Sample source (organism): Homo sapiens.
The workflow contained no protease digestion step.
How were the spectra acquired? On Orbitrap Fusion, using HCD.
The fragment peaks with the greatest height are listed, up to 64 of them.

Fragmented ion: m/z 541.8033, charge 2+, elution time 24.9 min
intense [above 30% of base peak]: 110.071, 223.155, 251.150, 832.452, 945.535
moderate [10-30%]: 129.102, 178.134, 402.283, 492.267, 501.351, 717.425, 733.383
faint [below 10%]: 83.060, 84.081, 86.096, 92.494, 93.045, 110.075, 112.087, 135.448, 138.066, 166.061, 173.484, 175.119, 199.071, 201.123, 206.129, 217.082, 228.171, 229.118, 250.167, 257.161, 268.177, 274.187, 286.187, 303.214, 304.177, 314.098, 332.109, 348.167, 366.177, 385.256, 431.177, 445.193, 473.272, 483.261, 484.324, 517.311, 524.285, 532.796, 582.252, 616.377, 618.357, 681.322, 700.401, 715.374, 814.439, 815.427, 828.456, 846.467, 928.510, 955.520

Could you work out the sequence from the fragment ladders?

The precursor appears at m/z 541.8033 with charge 2+; its neutral mass is 1081.592 Da.

y series, C-terminal end first, starting from the mass of water plus a proton (19.018):
y2 274.187: +255.169 = a gap (could be R + V, in either order)
y3 402.283: +128.096 = K
y4 501.351: +99.068 = V
y5 616.377: +115.026 = D
y6 717.425: +101.048 = T
y7 832.452: +115.027 = D
y8 945.535: +113.083 = L/I
MH+ minus the last y ion: 137.06 = H

Beginning at a proton (1.007), read the b ions from the N-terminus:
b2 251.150: +250.143 = a gap (could be H + L/I, in either order)
b3 366.177: +115.027 = D
b5 582.252: +216.075 = a gap (could be C + L/I, or D + T, or E + S, in either order)
b6 681.322: +99.070 = V
Whole peptide (MH+, less water) minus the last b ion: 383.27 = a stretch of undetermined residues

Partial sequence: HLDTDVK[255.169]. Each L may be isoleucine.

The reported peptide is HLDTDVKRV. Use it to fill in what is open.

Gap 255.169 -> RV (255.170)
Total: 1081.588 Da calculated, 1081.592 Da from the precursor.

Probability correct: 0.99
Fragment ions: 84.081 immonium K-NH3; 86.096 immonium L/I; 110.071 immonium H; 112.087 immonium R-NH3; 199.071 internal-DT-H2O; 201.123 internal-LD-CO; 217.082 internal-DT; 223.155 a2; 228.171 internal-VK; 229.118 internal-LD; 251.150 b2; 257.161 y2-NH3; 274.187 y2; 314.098 internal-DTD-H2O; 332.109 internal-DTD; 348.167 b3-H2O; 366.177 b3; 385.256 y3-NH3; 402.283 y3; 431.177 internal-DTDV; 445.193 internal-LDTD; 473.272 y8^2+; 483.261 b8^2+; 484.324 y4-NH3; 501.351 y4; 532.796 parent-H2O^2+; 582.252 b5; 616.377 y5; 681.322 b6; 700.401 y6-NH3; 717.425 y6; 814.439 y7-H2O; 815.427 y7-NH3; 832.452 y7; 928.510 y8-NH3; 945.535 y8